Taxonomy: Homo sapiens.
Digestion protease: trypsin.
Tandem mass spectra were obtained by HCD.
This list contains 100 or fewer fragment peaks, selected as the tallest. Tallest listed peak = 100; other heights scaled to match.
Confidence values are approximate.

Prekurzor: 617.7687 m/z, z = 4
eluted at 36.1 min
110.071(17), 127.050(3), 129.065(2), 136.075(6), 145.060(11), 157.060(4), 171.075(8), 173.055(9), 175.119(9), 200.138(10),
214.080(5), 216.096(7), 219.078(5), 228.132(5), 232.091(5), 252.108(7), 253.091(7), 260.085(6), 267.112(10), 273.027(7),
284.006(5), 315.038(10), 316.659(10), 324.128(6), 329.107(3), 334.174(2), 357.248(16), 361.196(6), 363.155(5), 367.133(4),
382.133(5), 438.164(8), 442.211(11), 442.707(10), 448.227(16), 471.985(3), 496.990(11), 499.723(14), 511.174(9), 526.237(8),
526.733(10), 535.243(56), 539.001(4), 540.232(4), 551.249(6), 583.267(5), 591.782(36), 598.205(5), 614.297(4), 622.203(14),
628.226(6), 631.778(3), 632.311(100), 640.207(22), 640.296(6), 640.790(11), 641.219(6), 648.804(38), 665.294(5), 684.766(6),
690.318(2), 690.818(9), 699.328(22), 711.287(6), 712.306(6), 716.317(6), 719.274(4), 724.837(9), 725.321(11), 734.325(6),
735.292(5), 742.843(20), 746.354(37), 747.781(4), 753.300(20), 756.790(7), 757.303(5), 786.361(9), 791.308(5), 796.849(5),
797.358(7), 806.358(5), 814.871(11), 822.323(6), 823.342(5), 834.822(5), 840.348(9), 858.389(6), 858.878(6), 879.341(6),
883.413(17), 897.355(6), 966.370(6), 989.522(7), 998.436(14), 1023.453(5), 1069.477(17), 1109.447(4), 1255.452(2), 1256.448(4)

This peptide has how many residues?
22 residues long.

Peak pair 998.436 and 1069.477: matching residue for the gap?
The residue matching the gap of 71.041 is alanine (A), residue mass 71.037.

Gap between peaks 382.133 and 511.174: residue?
Subtraction gives 129.041, which matches the residue mass of glutamate (E) (129.043).

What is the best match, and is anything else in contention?
(+42.01)-SDHEELSGSSTNLADHNPSSWR, 99%

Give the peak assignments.
- 175.119: y1 +R
- 361.196: y2 +W
- 448.227: y3 +S
- 632.311: y5 +PS
- 316.659: y5(2+)
- 746.354: y6 +N
- 883.413: y7 +H
- 442.211: y7(2+)
- 998.436: y8 +D
- 499.723: y8(2+)
- 1069.477: y9 +A
- 535.243: y9(2+)
- 591.782: y10(2+) +L
- 648.804: y11(2+) +N
- 699.328: y12(2+) +T
- 742.843: y13(2+) +S
- 786.361: y14(2+) +S
- 814.871: y15(2+) +G
- 858.389: y16(2+) +S
- 382.133: b3 +(+42.01)-SDH
- 511.174: b4 +E
- 753.300: b6 +EL
- 897.355: b8 +SG
- 614.297: y5-18
- 526.237: y9-18(2+)
- 526.733: y9-17(2+)
- 583.267: y10-17(2+)
- 640.296: y11-17(2+)
- 690.318: y12-18(2+)
- 690.818: y12-17(2+)
- 734.325: y13-17(2+)
- 806.358: y15-17(2+)
- 622.203: b5-18
- 735.292: b6-18
- 822.323: b7-18
- 879.341: b8-18
- 966.370: b9-18
- 127.050: internal-SG-18
- 145.060: internal-SG
- 200.138: internal-NL-28
- 214.080: internal-SGS-18
- 216.096: internal-TN
- 228.132: internal-NL
- 232.091: internal-SGS
- 252.108: internal-HN
- 253.091: internal-DH
- 324.128: internal-ADH
- 367.133: internal-DHN
- 110.071: immonium H